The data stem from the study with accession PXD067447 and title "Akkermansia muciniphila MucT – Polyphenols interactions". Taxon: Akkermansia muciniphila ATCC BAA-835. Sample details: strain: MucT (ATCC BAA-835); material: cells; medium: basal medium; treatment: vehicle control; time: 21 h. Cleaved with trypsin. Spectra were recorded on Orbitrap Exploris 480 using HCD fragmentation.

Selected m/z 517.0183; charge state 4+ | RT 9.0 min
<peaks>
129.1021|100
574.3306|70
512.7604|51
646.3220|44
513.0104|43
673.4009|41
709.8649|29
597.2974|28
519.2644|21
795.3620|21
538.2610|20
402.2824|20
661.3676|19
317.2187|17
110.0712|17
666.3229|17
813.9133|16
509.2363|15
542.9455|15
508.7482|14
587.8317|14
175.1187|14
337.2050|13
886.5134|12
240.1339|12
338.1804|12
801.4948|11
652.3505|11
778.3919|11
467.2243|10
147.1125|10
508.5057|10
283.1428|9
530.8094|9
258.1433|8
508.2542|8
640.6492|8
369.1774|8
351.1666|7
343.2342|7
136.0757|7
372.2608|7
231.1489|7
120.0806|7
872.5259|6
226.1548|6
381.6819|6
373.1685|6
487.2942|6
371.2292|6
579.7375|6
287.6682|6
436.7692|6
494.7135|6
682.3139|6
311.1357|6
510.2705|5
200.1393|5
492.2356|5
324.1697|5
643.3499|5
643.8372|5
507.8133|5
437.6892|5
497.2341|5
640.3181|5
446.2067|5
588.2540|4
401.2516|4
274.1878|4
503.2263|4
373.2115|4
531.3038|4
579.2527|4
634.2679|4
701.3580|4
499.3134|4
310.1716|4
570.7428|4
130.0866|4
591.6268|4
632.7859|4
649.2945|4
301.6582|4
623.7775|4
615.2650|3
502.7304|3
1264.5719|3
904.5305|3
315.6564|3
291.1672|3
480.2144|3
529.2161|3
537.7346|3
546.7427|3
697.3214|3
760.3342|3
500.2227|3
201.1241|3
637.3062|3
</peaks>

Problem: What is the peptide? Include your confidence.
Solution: KFYAHDENSTAKVGDKVR
Reliability: 99%

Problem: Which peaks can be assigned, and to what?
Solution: y1 = 175.12, y2 = 274.19, y3 = 402.28, y5 = 574.33, y5²⁺ = 287.67, y6 = 673.40, y6²⁺ = 337.21, y7 = 801.49, y7²⁺ = 401.25, y8 = 872.53, y8²⁺ = 436.77, y9²⁺ = 487.29, y10²⁺ = 530.81, y11²⁺ = 587.83, y12²⁺ = 652.35, y13²⁺ = 709.86, y14²⁺ = 778.39, y14³⁺ = 519.26, y15²⁺ = 813.91, y15³⁺ = 542.95, y16³⁺ = 597.30, y17³⁺ = 646.32, b4 = 510.27, b5²⁺ = 324.17, b6²⁺ = 381.68, b7²⁺ = 446.21, b8²⁺ = 503.23, b9²⁺ = 546.74, b11 = 1264.57, b11²⁺ = 632.79, y12-H2O²⁺ = 643.35, y12-NH3²⁺ = 643.84, y13-NH3²⁺ = 701.36, b5-NH3²⁺ = 315.66, b6-NH3²⁺ = 373.17, b7-NH3²⁺ = 437.69, b8-NH3²⁺ = 494.71, b9-H2O²⁺ = 537.73, b10-H2O²⁺ = 588.25, b11-H2O²⁺ = 623.78, parent-NH3⁴⁺ = 512.76, int. AK = 200.14, imm H = 110.07, imm F = 120.08, imm Y = 136.08, parent-NH3⁴⁺ iso1 = 513.01